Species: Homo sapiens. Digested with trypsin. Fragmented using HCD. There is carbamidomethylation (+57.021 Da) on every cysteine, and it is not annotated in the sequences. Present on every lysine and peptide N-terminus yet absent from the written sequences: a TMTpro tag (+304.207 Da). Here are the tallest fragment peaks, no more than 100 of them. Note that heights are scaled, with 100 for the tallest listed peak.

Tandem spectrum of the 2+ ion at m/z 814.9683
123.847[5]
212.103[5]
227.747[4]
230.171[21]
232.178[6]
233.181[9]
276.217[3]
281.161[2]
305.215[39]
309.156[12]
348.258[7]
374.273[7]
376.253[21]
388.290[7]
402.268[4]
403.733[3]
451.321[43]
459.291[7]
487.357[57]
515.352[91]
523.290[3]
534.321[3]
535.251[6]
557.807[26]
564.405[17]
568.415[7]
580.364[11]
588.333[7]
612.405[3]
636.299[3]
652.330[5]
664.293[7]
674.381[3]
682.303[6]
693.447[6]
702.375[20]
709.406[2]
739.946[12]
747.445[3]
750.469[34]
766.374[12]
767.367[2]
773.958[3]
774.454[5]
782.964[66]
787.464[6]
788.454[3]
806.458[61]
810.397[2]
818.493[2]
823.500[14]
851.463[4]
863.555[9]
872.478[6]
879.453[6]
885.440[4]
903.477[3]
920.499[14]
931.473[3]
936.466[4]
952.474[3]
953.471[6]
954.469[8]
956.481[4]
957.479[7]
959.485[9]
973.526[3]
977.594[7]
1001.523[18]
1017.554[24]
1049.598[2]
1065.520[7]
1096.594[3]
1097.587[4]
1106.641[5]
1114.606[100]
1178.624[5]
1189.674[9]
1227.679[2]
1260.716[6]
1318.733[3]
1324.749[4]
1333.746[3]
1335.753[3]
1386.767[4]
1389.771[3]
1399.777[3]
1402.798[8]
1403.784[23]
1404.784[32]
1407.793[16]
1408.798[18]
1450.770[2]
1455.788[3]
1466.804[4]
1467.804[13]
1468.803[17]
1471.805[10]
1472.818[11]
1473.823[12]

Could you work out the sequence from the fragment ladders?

The uncharged mass of the precursor at m/z 814.9683 (2+) is 1627.922 Da.

y series, C-terminal residue first, counted from water plus a proton (19.018):
y1 451.321: +432.303 = K(+304.21)
y2 564.405: +113.084 = L/I
y3 693.447: +129.042 = E
y4 750.469: +57.022 = G
y5 863.555: +113.086 = L/I
y6 977.594: +114.039 = N
y7 1106.641: +129.047 = E
Spacing between the final y ion and MH+: 522.29 = a gap that fits A + M(+15.99), or M + S, after taking off the terminal +304.21 (order open)

b ladder from the N-terminus, baseline proton = 1.007:
b1 376.253: +375.246 = A with the terminal +304.21
b2 523.290: +147.037 = M(+15.99)
b3 652.330: +129.040 = E
b4 766.374: +114.044 = N
b5 879.453: +113.079 = L/I
b? 1065.520: +186.067 = a gap that fits W, or A + D, or E + G (order open)
Step from the final b ion to the whole peptide (MH+ - H2O): 545.40 = a gap that fits K(+304.21) + L/I (order open)

Matched to AM[Oxidation]ENIGELK, 1627.910 Da calc. Note that the steps do not separate L from I.

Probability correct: 90%
Annotated peaks:
| m/z | ion |
|---|---|
| 305.215 | whole tag |
| 348.258 | a1 |
| 376.253 | b1 |
| 451.321 | y1 |
| 459.291 | b2-CH4SO |
| 523.290 | b2 |
| 564.405 | y2 |
| 588.333 | b3-CH4SO |
| 652.330 | b3 |
| 693.447 | y3 |
| 702.375 | b4-CH4SO |
| 750.469 | y4 |
| 766.374 | b4 |
| 782.964 | p-CH4SO(2+) |
| 806.458 | p-NH3(2+) |
| 851.463 | a5 |
| 863.555 | y5 |
| 872.478 | b6-CH4SO |
| 879.453 | b5 |
| 977.594 | y6 |
| 1001.523 | b7-CH4SO |
| 1065.520 | b7 |
| 1106.641 | y7 |
| 1114.606 | b8-CH4SO |
| 1189.674 | y8-CH4SO |